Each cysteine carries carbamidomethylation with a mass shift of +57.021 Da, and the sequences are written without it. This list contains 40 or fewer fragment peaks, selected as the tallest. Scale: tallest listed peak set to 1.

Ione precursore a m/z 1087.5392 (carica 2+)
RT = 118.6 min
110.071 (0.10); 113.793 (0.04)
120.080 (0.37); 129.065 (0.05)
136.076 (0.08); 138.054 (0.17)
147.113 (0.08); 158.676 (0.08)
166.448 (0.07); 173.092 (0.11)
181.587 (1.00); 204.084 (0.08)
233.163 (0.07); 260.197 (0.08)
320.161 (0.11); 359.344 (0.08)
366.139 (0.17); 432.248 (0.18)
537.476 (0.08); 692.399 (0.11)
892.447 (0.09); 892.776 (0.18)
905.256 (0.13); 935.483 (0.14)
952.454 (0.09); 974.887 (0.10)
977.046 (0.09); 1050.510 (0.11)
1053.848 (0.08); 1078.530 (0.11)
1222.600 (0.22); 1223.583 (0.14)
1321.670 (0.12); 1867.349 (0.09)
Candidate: TAFISDFAVTADGN(deam)AFIGDIK
Reliability: high
Formula: C99H148N22O33 | Calculated monoisotopic mass: 2173.0579 Da | Precursor error: +2.7 ppm | Explained intensity: 37% | Protein: Inter-alpha-trypsin inhibitor heavy chain H1 (ITIH1, P19827) | Order taken from the database: T1-A2, I4-A8, T10-A11, G13-A15, F16-I17, G18-D19
Labelled peaks:
110.071 (0.10) ?; 113.793 (0.04) ?
120.080 (0.37) imm. F; 129.065 (0.05) ?
136.076 (0.08) ?; 138.054 (0.17) ?
147.113 (0.08) y1; 158.676 (0.08) ?
166.448 (0.07) ?; 173.092 (0.11) b2
181.587 (1.00) ?; 204.084 (0.08) ?
233.163 (0.07) ?; 260.197 (0.08) y2
320.161 (0.11) b3; 359.344 (0.08) ?
366.139 (0.17) ?; 432.248 (0.18) y4
537.476 (0.08) ?; 692.399 (0.11) y6
892.447 (0.09) ?; 892.776 (0.18) ?
905.256 (0.13) ?; 935.483 (0.14) y9
952.454 (0.09) ?; 974.887 (0.10) ?
977.046 (0.09) ?; 1050.510 (0.11) y10
1053.848 (0.08) ?; 1078.530 (0.11) prec-H2O(2+)
1222.600 (0.22) y12; 1223.583 (0.14) ?
1321.670 (0.12) y13; 1867.349 (0.09) ?

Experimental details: Sample: Homo sapiens. Conditions of this sample: material: sural nerve tissue, fresh frozen; extract: RIPA buffer, Bullet Blender. The digesting enzyme was trypsin. The measurements used Orbitrap Eclipse as the mass spectrometer and HCD for fragmentation.